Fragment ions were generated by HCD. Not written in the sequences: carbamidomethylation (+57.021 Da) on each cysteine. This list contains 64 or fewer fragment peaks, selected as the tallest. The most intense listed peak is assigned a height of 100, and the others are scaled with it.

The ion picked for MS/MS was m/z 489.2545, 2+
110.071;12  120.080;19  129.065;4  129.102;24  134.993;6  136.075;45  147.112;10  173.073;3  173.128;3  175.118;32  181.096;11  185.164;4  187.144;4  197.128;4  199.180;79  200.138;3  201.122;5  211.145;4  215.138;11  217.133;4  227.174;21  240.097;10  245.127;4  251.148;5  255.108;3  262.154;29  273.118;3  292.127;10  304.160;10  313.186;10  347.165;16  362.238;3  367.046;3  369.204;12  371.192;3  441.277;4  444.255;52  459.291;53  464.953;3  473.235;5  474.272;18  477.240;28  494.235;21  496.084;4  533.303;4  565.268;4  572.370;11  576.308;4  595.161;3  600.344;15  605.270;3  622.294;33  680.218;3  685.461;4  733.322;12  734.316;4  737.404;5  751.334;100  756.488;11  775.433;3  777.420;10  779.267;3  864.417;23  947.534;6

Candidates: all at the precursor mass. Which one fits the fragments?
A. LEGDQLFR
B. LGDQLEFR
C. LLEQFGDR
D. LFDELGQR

Best fit: C
b and y ions matched to peaks: 2 for A, 2 for B, 7 for C and 2 for D.

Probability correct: 0.99
What each peak is:
* 751.334 = y6
* 199.180 = a2
* 622.294 = y5
* 175.118 = y1
* 864.417 = y7
* 494.235 = y4
* 227.174 = b2
* 120.080 = imm F
* 347.165 = y3
* 733.322 = y6-H2O
* 734.316 = y6-NH3
* 605.270 = y5-NH3
* 273.118 = y2-NH3
* 371.192 = LEQ internal